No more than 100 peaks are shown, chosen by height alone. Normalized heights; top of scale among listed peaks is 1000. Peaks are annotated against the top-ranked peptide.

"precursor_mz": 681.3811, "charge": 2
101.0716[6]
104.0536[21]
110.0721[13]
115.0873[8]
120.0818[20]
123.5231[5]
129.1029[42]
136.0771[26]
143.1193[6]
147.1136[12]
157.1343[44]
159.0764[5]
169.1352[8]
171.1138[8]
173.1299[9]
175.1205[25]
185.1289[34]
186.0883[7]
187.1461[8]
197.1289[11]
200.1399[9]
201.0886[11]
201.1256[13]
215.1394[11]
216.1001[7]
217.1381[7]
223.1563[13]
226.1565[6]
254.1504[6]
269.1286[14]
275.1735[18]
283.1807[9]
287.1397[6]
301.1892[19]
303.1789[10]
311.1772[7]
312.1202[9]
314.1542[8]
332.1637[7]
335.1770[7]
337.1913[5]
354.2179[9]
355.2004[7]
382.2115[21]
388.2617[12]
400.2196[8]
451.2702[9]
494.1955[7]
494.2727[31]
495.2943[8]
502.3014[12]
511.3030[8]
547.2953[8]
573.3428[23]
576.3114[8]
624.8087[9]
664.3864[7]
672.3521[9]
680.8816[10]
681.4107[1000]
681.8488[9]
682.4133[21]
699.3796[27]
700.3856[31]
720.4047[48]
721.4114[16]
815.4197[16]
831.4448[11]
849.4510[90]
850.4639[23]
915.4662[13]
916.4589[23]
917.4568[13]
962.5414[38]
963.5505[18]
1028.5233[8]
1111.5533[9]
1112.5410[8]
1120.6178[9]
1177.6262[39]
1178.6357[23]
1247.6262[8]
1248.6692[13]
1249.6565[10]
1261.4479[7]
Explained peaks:
147.11 → y1 +K
275.17 → y3 +GA
388.26 → y4 +I
502.30 → y5 +N
573.34 → y6 +A
720.40 → y7 +F
849.45 → y8 +E
962.54 → y9 +I
1120.62 → y11 +GT
1177.63 → y12 +G
1248.67 → y13 +A
185.13 → b2 +LA
400.22 → b5 +GGT
129.10 → y1-18
200.14 → y2-18
201.13 → y2-17
831.44 → y8-18
382.21 → b5-18
495.29 → b6-18
157.13 → a2
143.12 → int. IG-28
159.08 → int. GT
171.11 → int. IG
186.09 → int. AN
187.15 → int. TI-28
197.13 → int. TI-18
215.14 → int. TI
216.10 → int. GGT
120.08 → immonium F
721.41 → y7 isotope
963.55 → y9 isotope
1178.64 → y12 isotope
Candidate sequences:
1. LAGGTIEFANIGAK	99%
Chemical formula: C61H100N16O19; Calculated mass: 1360.7351 Da; Precursor error: +9.2 ppm; Cleavages seen: 11 of 13; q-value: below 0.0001; Source protein: Uncharacterized protein (C3Y92_05980, A0A4P6HK06); Residues: 86-99; Neutral mass: 1360.748 Da; Order not shown by the fragments: G4-T5, G12-A13

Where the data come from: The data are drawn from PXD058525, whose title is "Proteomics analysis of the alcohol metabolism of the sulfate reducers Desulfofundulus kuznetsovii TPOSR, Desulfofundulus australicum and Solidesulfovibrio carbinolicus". Sample details: material: cells; genotype: wild type; treatment: electron donor: methanol; dose: 20 mM; medium: sulfate basal medium with cobalt and vitamin B12; time: mid-exponential phase. Protease: trypsin. Peptides were fragmented with HCD and the spectra were recorded on Orbitrap Exploris 480.